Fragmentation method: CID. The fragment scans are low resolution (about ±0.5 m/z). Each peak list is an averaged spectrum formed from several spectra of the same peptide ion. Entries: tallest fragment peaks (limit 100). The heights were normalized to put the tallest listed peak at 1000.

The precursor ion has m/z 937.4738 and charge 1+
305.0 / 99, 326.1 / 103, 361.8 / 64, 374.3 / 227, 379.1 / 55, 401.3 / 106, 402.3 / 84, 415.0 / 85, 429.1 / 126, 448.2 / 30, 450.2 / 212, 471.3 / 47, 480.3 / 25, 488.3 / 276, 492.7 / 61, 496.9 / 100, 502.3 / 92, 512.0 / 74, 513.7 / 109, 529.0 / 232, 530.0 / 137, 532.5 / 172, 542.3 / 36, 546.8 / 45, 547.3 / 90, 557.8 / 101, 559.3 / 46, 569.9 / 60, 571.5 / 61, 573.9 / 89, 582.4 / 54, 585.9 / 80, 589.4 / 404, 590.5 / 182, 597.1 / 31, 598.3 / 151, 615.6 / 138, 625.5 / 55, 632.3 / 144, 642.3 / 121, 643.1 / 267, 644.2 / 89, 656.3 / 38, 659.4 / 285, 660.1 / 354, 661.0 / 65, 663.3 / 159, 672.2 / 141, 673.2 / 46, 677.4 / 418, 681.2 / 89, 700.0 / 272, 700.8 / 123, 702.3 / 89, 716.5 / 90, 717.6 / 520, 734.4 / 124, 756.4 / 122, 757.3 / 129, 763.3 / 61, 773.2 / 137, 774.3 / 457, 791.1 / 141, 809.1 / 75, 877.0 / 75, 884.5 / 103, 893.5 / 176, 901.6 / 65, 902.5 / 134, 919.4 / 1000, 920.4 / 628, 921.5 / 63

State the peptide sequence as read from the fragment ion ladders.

Precursor m/z 937.4738 at 1+ works out to 936.467 Da neutral mass.

Take water plus a proton (19.018) as the start and read the y series from the C-terminus:
y ion 374.3: +355.3 = an unresolved gap
y ion 488.3: +114.0 = N
y ion 589.4: +101.1 = T
y ion 717.6: +128.2 = K/Q
y ion 774.3: +56.7 = G
From the last y ion to the intact peptide (MH+): 163.2 = Y

The b ladder begins at 1.007 (a proton) and is read from the N-terminus:
b ion 450.2: +449.2 = an unresolved gap
b ion 677.4: +227.2 = a gap that fits A + R, or K/Q + V, or L/I + N (order open)
b ion 734.4: +57.0 = G
MH+ less water exceeds the last b ion by 185.1, corresponding to a gap that fits A + N, or G + K/Q (order open)

b 677.4 plus y 374.3 differs from the neutral mass plus two protons by 113.2 = L/I

Putting the steps together: YG(K/Q)TNLG(185.1 Da). This is not a full sequence. Mass does not tell L from I, so L stands for either.

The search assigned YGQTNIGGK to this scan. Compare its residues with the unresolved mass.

185.1 = GK (calculated 185.116)
The peptide's calculated mass is 936.466 Da.

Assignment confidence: almost certain, 99%
Assignments:
374.3 → y4
488.3 → y5
589.4 → y6
717.6 → y7
774.3 → y8
450.2 → b4
677.4 → b6
734.4 → b7
756.4 → y8-H2O
659.4 → b6-H2O
919.4 → precursor-H2O
590.5 → y6 13C